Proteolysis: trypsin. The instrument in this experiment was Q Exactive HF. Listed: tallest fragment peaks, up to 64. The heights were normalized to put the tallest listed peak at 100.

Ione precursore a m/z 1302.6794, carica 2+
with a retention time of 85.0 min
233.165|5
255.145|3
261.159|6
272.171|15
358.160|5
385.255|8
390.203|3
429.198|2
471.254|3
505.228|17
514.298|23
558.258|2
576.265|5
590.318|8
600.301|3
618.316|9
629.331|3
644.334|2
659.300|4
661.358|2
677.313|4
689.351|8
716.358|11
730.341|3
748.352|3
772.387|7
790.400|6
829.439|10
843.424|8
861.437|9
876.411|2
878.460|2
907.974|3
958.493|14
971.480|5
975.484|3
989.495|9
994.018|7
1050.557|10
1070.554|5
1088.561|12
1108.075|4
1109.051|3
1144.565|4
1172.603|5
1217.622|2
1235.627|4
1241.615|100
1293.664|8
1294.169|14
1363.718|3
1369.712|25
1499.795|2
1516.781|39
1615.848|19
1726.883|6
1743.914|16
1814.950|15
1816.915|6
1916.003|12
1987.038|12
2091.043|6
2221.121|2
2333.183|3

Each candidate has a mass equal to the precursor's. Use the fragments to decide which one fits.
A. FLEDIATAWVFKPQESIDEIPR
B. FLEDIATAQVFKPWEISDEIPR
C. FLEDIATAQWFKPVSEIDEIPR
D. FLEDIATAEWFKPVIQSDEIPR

B: FLEDIATAQVFKPWEISDEIPR. Ion matches (b and y): 25 for A, 34 for B, 25 for C and 24 for D.

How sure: probable
Fragment matches: {"y2": 272.17, "y3": 385.26, "y4": 514.30, "y5": 629.33, "y6": 716.36, "y7": 829.44, "y8": 958.49, "y9": 1144.57, "y10": 1241.62, "y11": 1369.71, "y12": 1516.78, "y13": 1615.85, "y14": 1743.91, "y15": 1814.95, "y15++": 907.97, "y16": 1916.00, "y17": 1987.04, "y17++": 994.02, "y18++": 1050.56, "y19++": 1108.08, "y20++": 1172.60, "b2": 261.16, "b3": 390.20, "b4": 505.23, "b5": 618.32, "b6": 689.35, "b7": 790.40, "b8": 861.44, "b9": 989.50, "b10": 1088.56, "b11": 1235.63, "b12": 1363.72, "b18": 2091.04, "b20": 2333.18, "y2-NH3": 255.15, "y14-NH3": 1726.88, "b5-H2O": 600.30, "b7-H2O": 772.39, "b8-H2O": 843.42, "b9-H2O": 971.48, "b10-H2O": 1070.55, "b11-H2O": 1217.62, "a2": 233.17, "a5": 590.32, "a6": 661.36, "precursor-H2O++": 1293.66, "precursor-NH3++": 1294.17, "int(LED)": 358.16, "int(EDIA)": 429.20}